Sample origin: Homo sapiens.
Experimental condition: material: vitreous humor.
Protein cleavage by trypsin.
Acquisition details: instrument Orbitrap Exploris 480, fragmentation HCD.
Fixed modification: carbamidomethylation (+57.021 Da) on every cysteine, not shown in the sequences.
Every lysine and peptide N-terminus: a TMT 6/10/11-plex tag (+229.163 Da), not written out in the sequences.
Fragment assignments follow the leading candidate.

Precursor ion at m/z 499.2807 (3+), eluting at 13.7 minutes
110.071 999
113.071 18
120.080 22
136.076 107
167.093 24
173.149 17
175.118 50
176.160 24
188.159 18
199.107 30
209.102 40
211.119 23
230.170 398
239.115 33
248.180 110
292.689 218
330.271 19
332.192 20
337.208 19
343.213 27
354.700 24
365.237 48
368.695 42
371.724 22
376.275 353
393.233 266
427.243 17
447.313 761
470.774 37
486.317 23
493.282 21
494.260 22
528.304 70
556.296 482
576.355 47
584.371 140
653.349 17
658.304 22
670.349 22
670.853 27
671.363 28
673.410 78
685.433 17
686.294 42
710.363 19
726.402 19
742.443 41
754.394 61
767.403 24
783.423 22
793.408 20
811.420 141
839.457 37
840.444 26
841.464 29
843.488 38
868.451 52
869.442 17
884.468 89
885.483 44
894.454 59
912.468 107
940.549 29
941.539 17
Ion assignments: 376.275 is y1 +K | 447.313 is y2 +A | 584.371 is y3 +H | 292.689 is y3^2+ | 343.213 is y4^2+ +T | 742.443 is y5 +G | 371.724 is y5^2+ | 843.488 is y6 +T | 940.549 is y7 +P | 470.774 is y7^2+ | 393.233 is b1 +Y | 556.296 is b2 +Y | 653.349 is b3 +P | 754.394 is b4 +T | 811.420 is b5 +G | 912.468 is b6 +T | 793.408 is b5-H2O | 894.454 is b6-H2O | 365.237 is a1 | 528.304 is a2 | 726.402 is a4 | 783.423 is a5 | 884.468 is a6 | 493.282 is parent-H2O^3+ | 199.107 is internal-PT | 209.102 is internal-HA | 211.119 is internal-TH-CO | 239.115 is internal-TH | 110.071 is immonium H | 136.076 is immonium Y | 230.170 is cleaved tag
Proposed peptide: YYPTGTHAK (99%)
Modified residues: only the fixed ones; Share of listed intensity explained: 82%; Bonds covered: 8 of 8; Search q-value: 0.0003; From protein: Semaphorin-3E (SEMA3E, O15041); Protein positions: 547-555; Observed mass: 1494.820 Da; Stretches of unproven order: none